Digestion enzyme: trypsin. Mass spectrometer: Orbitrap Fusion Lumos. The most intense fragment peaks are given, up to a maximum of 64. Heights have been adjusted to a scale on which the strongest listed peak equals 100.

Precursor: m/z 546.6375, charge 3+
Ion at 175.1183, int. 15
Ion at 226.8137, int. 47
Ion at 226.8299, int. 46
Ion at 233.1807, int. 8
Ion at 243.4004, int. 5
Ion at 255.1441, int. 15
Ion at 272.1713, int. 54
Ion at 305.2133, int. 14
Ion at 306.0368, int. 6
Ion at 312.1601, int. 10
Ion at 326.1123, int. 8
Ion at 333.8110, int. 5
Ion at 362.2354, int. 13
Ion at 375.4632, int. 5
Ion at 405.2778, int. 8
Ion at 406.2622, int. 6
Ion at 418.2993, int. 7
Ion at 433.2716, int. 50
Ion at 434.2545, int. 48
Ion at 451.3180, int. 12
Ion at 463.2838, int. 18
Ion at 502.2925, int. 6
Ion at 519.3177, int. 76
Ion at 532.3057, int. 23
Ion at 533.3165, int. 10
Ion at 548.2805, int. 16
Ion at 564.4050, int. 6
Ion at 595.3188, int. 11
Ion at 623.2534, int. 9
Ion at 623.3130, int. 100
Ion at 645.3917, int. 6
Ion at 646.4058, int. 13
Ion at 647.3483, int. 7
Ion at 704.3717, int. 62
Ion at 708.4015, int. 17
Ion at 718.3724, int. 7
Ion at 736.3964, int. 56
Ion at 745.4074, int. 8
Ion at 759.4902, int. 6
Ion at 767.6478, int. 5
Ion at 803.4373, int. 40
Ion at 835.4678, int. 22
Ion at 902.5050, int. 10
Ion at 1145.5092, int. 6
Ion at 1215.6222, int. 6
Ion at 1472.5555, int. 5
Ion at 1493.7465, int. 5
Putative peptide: (+304.21)-SAC(+57.02)IVVGVFEPR, almost certain, 99%
PTMs: a TMTpro tag on the N-terminus and carbamidomethylation on C3
Theoretical neutral mass: 1636.8932 Da
Precursor mass error: -1.5 ppm
Explained intensity: 49%
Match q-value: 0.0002
Assigned peaks:
mz,ion
623.3130,b3
704.3717,y6
736.3964,b4
272.1713,y2
803.4373,y7
835.4678,b5
463.2838,b2
708.4015,a4
548.2805,y4
255.1441,y2-NH3
175.1183,y1
305.2133,tag ion
595.3188,a3
902.5050,y8
647.3483,y5